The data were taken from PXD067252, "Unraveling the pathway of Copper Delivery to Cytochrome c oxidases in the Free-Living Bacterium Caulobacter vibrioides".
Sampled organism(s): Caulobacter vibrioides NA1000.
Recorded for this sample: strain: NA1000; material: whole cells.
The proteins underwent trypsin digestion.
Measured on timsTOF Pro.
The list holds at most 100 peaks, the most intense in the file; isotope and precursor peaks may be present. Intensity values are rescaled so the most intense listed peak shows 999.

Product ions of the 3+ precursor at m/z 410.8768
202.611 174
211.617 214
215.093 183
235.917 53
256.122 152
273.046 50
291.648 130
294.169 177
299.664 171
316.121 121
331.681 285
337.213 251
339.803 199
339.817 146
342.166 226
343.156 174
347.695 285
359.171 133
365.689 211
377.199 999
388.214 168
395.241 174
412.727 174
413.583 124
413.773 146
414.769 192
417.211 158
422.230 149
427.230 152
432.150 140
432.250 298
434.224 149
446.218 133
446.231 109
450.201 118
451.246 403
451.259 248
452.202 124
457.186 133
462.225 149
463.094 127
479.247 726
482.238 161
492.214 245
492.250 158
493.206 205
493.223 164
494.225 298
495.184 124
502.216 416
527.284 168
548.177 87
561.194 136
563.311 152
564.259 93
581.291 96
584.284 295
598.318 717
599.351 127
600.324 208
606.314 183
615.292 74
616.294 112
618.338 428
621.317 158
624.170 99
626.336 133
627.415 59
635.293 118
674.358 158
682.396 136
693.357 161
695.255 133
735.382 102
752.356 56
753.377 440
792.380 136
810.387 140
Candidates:
1. RHQGFLDAMR (fairly high)
Modified residues: none
Elemental formula: C52H83N19O14S
Mass error: -0.2 ppm
Matched intensity: 19%
Cleavages seen: 5 of 9
Ion assignments: 202.611: b3-H2O 2+, 211.617: b3 2+, 294.169: b2, 377.199: y3, 422.230: b3, 462.225: b4-NH3, 479.247: b4, 492.214: y4, 792.380: y7-NH3